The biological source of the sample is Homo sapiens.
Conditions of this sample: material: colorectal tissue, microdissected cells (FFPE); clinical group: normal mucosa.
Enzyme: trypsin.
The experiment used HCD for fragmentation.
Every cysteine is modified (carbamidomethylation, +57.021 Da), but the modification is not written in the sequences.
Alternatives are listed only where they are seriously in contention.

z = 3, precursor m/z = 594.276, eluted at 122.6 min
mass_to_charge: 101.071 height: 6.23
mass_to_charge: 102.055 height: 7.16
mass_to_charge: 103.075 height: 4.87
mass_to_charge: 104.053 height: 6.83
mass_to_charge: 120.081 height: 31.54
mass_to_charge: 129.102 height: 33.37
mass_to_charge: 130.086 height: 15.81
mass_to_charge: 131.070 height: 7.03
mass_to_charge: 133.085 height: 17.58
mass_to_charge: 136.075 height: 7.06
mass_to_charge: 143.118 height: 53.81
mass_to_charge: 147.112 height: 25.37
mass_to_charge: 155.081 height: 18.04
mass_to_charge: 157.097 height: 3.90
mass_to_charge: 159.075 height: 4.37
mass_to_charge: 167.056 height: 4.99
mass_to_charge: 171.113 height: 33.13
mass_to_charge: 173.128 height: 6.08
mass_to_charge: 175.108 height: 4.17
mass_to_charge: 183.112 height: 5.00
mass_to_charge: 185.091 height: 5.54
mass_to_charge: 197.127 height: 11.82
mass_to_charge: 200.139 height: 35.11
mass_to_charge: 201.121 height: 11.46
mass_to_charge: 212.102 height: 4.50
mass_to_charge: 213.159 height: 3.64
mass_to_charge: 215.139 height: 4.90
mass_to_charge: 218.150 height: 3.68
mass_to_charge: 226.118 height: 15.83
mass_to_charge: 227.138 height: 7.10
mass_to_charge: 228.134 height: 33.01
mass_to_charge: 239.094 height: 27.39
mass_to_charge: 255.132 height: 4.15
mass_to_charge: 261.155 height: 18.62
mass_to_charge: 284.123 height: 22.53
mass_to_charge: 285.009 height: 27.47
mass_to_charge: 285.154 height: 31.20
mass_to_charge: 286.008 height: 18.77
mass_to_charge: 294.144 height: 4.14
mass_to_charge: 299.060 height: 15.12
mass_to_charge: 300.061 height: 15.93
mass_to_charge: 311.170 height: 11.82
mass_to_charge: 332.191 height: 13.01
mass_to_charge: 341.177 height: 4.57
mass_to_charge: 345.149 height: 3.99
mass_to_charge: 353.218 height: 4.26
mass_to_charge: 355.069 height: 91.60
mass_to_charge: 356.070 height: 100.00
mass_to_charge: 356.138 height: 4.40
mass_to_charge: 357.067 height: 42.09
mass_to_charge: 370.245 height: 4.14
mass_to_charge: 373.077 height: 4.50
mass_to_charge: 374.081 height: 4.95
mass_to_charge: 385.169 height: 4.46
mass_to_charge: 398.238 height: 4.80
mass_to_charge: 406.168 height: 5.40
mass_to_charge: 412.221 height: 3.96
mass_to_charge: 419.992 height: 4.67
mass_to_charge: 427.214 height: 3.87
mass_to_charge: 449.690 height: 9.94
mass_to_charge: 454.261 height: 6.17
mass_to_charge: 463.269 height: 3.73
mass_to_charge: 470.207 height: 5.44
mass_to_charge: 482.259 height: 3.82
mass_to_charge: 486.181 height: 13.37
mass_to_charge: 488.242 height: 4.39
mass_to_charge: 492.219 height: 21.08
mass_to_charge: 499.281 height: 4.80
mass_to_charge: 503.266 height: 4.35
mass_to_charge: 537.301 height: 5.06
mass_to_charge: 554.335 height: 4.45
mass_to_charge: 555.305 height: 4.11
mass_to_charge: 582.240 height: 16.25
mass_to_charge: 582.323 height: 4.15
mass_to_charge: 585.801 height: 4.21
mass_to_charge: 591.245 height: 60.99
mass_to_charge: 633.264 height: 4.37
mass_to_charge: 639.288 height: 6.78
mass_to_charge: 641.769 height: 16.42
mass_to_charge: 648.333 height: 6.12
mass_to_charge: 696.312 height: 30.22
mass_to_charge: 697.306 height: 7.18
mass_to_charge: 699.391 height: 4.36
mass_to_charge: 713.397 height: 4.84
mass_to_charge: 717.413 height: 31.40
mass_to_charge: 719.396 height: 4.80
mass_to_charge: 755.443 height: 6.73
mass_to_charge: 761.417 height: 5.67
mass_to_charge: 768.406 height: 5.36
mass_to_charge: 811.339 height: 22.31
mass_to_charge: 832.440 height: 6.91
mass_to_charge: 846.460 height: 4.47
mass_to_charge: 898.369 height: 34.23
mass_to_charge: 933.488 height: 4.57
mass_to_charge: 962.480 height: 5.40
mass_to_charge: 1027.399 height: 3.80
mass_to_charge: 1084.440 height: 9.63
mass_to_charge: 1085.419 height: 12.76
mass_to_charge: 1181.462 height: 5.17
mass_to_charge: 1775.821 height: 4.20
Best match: GLNLTTPGESDGFCANK - 99%
Modified residues: only the fixed ones
Monoisotopic mass: 1779.8098 Da
Bonds covered: 15 of 16
Measured neutral mass: 1779.806 Da
Residues the ladder does not order: G1-L2
Marked peaks: 102.055 -> Imm-E, 120.081 -> Imm-F, 129.102 -> y1-18, 130.086 -> y1-17, 143.118 -> a2, 147.112 -> y1, 171.113 -> b2, 261.155 -> y2, 284.123 -> int(PGE), 285.154 -> b3, 332.191 -> y3, 370.245 -> a4, 385.169 -> int(TPGE), 398.238 -> b4, 406.168 -> y7^2+, 449.690 -> y8^2+, 482.259 -> b5-17, 486.181 -> int(PGESD), 492.219 -> y4, 499.281 -> b5, 582.240 -> y11-18^2+, 582.323 -> b6-18, 591.245 -> y11^2+, 633.264 -> y12-17^2+, 639.288 -> y5, 641.769 -> y12^2+, 696.312 -> y6, 811.339 -> y7, 898.369 -> y8, 1027.399 -> y9, 1084.440 -> y10